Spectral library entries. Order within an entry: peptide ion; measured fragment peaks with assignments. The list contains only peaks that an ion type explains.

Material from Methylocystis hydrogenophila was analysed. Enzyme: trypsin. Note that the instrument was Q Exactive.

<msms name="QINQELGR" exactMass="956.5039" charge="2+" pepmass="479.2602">
<mz>84.045 86.097 87.056 101.071 102.055 158.093 175.119 214.155 224.139 225.123 232.141 242.150 292.660 338.182 339.167 345.224 350.175 356.193 358.688 415.227 467.223 470.254 474.266 585.299 596.269 602.325 699.343 716.369 829.456</mz>
<intensity>304 912 139 156 437 48 165 449 131 91 346 63 44 37 89 263 39 59 43 39 38 1000 235 82 43 172 97 653 62</intensity>
<ann>"imm. E-H2O" "imm. L/I" "imm. N" "a1" "imm. E" "y1-NH3" "y1" "a2" "b2-H2O" "b2-NH3" "y2" "b2" "y5-H2O++" "b3-H2O" "b3-NH3" "y3" "y6-NH3++" "b3" "y6++" "y7++" "b4-NH3" "precursor-H2O++" "y4" "y5-NH3" "b5-NH3" "y5" "y6-NH3" "y6" "y7"</ann>
</msms>
Confidence in the match: confident, 99%

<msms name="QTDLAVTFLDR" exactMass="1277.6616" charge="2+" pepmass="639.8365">
<mz>101.071 120.081 158.093 175.119 202.119 212.103 213.087 230.114 284.197 290.145 327.131 328.110 345.141 403.230 440.215 441.198 511.249 512.236 550.298 610.319 630.832 651.346 750.415 821.452 934.535 1049.565 1150.619</mz>
<intensity>201 357 61 697 148 199 105 211 53 89 271 102 129 138 127 397 157 254 242 61 884 870 922 1000 229 499 102</intensity>
<ann>"a1" "imm. F" "y1-NH3" "y1" "a2" "b2-H2O" "b2-NH3" "b2" "int LAV" "y2" "b3-H2O" "b3-NH3" "b3" "y3" "b4-H2O" "b4-NH3" "b5-H2O" "b5-NH3" "y4" "b6-H2O" "precursor-H2O++" "y5" "y6" "y7" "y8" "y9" "y10"</ann>
</msms>
Confidence in the match: confident, 99%

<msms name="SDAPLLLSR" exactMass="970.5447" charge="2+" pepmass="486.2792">
<mz>70.066 86.097 88.040 112.087 141.102 158.093 169.097 175.071 175.119 183.149 199.181 201.123 203.066 211.144 227.176 246.108 256.093 262.151 274.103 282.180 284.125 324.227 349.732 375.236 385.252 397.209 488.319 601.403 698.456 769.493</mz>
<intensity>589 1000 18 35 64 17 61 149 195 257 40 64 633 193 38 37 31 115 144 18 35 57 633 211 69 43 457 345 746 168</intensity>
<ann>"imm. P" "imm. L/I" "imm. D" "imm. R-NH3" "int AP-CO" "y1-NH3" "int AP" "a2" "y1" "int PL-CO" "int LL-CO" "int LS" "b2" "int PL" "int LL" "a3" "b3-H2O" "y2" "b3" "int APL" "int DAP" "int PLL" "y6++" "y3" "y7++" "int DAPL" "y4" "y5" "y6" "y7"</ann>
</msms>
Confidence in the match: confident, 99%

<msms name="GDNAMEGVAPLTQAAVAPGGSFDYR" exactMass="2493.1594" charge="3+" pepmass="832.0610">
<mz>171.113 175.119 183.149 211.144 212.103 215.139 230.113 242.149 287.098 294.182 301.150 312.192 330.142 338.182 358.135 440.252 449.707 472.149 485.225 489.176 511.289 561.232 582.324 600.278 601.194 618.218 675.237 687.315 744.330 746.311 757.282 774.307 801.350 825.416 825.915 826.412 827.339 828.317 845.342 898.405 969.443 1055.477 1068.510 1139.547 1156.537 1210.588 1284.588 1338.631 1426.668 1439.696</mz>
<intensity>22 58 34 20 25 24 22 25 38 33 24 28 41 317 105 60 198 20 39 55 100 46 142 21 27 62 24 24 56 25 57 98 119 21 24 28 21 50 82 1000 368 32 189 128 28 65 20 31 28 24</intensity>
<ann>"int VA" "y1" "int PL-CO" "int PL" "int PGG" "int LT" "int TQ" "int AAV" "b3" "int PLT-H2O" "int TQA" "int PLT" "a4" "y2" "b4" "int PLTQ" "y8++" "b5-NH3" "y9++" "b5" "int PLTQA" "int PGGSFD" "int PLTQAA" "y4" "b6-NH3" "b6" "b7" "y5" "y6" "a8" "b8-NH3" "b8" "y7" "y16++" "y16++ isotope" "y16++ 2nd isotope" "b9-H2O" "b9-NH3" "b9" "y8" "y9" "b11" "y10" "y11" "b12" "y12" "b13" "y13" "b15" "y14"</ann>
</msms>
Confidence in the match: confident, 99%